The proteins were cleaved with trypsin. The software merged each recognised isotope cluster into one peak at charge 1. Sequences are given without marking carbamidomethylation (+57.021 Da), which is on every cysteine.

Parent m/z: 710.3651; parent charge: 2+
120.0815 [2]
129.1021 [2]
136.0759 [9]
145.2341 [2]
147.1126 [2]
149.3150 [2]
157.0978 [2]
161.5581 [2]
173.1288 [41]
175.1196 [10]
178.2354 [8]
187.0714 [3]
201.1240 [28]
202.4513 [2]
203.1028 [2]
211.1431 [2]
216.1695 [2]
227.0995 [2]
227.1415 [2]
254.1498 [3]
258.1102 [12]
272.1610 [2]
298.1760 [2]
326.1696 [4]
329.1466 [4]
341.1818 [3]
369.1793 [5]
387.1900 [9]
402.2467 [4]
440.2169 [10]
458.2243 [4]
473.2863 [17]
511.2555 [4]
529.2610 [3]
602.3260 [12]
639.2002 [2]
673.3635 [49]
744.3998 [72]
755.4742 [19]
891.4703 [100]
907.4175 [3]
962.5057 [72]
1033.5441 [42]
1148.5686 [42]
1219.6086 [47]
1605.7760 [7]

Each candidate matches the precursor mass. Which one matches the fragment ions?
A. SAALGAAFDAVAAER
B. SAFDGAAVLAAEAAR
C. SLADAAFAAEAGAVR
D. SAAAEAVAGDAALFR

Pick C, SLADAAFAAEAGAVR.

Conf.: 99%
Fragment annotation:
891.4703,y9
962.5057,y10
744.3998,y8
673.3635,y7
1219.6086,y13
1148.5686,y12
1033.5441,y11
173.1288,a2
201.1240,b2
473.2863,y5
258.1102,internal-ADA
602.3260,y6
440.2169,b5-H2O
175.1196,y1
387.1900,b4
369.1793,b4-H2O
458.2243,b5
402.2467,y4
511.2555,b6-H2O
329.1466,internal-ADAA
529.2610,b6
187.0714,internal-AD
254.1498,b3-H2O
272.1610,b3
120.0815,F immonium